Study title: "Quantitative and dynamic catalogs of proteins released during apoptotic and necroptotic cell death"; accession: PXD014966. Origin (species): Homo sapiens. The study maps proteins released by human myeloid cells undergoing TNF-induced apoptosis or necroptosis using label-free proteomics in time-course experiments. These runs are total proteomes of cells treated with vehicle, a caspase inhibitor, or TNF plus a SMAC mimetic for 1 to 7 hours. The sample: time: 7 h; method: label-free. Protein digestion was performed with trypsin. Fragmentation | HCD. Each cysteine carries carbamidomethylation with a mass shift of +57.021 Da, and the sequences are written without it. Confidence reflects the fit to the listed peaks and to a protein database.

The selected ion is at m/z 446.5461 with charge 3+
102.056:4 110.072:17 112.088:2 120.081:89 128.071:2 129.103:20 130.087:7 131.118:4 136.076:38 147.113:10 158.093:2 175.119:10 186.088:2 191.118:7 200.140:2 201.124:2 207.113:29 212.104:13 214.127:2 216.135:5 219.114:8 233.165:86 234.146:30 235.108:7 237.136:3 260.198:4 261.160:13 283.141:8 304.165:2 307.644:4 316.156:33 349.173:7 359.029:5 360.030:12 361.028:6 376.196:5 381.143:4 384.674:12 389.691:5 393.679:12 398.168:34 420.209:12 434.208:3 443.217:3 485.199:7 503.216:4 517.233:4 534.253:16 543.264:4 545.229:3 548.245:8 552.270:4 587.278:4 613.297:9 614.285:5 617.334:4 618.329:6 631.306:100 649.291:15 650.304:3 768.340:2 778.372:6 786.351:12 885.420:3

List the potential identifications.
#1 AYAFVHTGDNSR 0.99

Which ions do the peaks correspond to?
imm. H 110.072, imm. R-NH3 112.088, imm. F 120.081, imm. Y 136.076, y1-NH3 158.093, y1 175.119, a2 207.113, b2 235.108, y3 376.196, y7-H2O(2+) 384.674, y7(2+) 393.679, y8-H2O(2+) 434.208, y8(2+) 443.217, y10-H2O(2+) 543.264, y5 548.245, y10(2+) 552.270, y6 649.291, y7-H2O 768.340, y7 786.351, y8 885.420
Likely interfering peptide: LFPNADSK [z=2] - y1 147.113, y2 234.146, b2 261.160, y3 349.173, y4 420.209, y5 534.253, y6 631.306, y7 778.372